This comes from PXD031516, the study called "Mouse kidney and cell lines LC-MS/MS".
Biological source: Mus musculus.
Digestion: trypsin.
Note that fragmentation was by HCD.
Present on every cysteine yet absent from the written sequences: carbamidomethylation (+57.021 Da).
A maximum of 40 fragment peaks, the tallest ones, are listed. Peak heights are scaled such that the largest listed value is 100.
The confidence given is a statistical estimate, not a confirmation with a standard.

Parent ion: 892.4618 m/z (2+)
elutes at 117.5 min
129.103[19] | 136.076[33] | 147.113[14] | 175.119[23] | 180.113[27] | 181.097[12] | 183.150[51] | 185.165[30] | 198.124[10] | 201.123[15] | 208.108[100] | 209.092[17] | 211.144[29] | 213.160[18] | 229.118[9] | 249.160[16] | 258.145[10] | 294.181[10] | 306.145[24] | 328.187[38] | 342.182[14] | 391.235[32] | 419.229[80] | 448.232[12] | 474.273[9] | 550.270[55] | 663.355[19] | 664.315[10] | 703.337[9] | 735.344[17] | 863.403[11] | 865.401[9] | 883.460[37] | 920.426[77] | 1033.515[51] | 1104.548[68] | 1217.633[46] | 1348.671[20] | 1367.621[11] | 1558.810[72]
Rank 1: QPPLMLALGQASECLR 0.99
Formula: C76H130N22O23S2; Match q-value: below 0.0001; Taxon: Mus musculus
Fragment matches:
129.103[19] unassigned | 136.076[33] unassigned | 147.113[14] unassigned | 175.119[23] y1 | 180.113[27] unassigned | 181.097[12] unassigned | 183.150[51] int PL-CO | 185.165[30] unassigned | 198.124[10] a2 | 201.123[15] unassigned | 208.108[100] b2-H2O | 209.092[17] b2-NH3 | 211.144[29] int PL | 213.160[18] unassigned | 229.118[9] unassigned | 249.160[16] unassigned | 258.145[10] unassigned | 294.181[10] unassigned | 306.145[24] b3-NH3 | 328.187[38] unassigned | 342.182[14] int PLM | 391.235[32] unassigned | 419.229[80] b4-NH3 | 448.232[12] y3 | 474.273[9] unassigned | 550.270[55] b5-NH3 | 663.355[19] b6-NH3 | 664.315[10] y5 | 703.337[9] unassigned | 735.344[17] y6 | 863.403[11] y7 | 865.401[9] unassigned | 883.460[37] parent-H2O^2+ | 920.426[77] y8 | 1033.515[51] y9 | 1104.548[68] y10 | 1217.633[46] y11 | 1348.671[20] y12 | 1367.621[11] unassigned | 1558.810[72] y14